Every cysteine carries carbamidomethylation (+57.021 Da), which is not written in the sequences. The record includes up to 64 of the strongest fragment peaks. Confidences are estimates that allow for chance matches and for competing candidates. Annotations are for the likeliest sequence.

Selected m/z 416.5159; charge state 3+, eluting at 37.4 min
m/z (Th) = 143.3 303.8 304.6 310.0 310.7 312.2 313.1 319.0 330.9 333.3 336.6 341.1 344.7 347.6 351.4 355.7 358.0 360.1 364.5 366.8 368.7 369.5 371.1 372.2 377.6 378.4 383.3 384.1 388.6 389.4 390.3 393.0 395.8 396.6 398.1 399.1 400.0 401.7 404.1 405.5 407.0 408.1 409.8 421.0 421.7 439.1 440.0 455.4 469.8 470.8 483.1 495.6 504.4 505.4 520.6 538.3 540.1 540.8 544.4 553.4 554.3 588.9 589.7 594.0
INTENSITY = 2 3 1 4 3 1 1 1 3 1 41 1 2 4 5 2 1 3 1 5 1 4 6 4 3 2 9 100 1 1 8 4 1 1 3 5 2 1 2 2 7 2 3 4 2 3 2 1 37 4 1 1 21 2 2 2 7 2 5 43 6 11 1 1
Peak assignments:
y3: 371.1
y7^2+: 469.8
y8^2+: 553.4
y9^2+: 588.9
b3: 310.0
b4: 407.0
y8-H3PO4^2+: 504.4
y8-H3PO4^3+: 336.6
b7-H3PO4^2+: 390.3
precursor-H3PO4^3+: 384.1
b4 isotope: 408.1
Interpretation: AAS[Phospho]PFRS[Phospho]PVR
Confidence: very high
Mods: phosphorylation on S3 and phosphorylation on S7
Share of listed intensity explained: 67%
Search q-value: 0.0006
Taxon: Mus musculus
Neutral mass: 1246.526 Da

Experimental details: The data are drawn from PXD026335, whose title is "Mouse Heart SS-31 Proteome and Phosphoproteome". In terms of species, the sample is from Mus musculus. Conditions of this sample: material: heart; extract: phosphopeptide enrichment (Fe-IMAC); method: LTQ Orbitrap Velos, CID ion trap MS/MS. Enzymatic digestion was performed using trypsin. Note that fragmentation was by CID. Fragment m/z values are accurate only to about 0.5.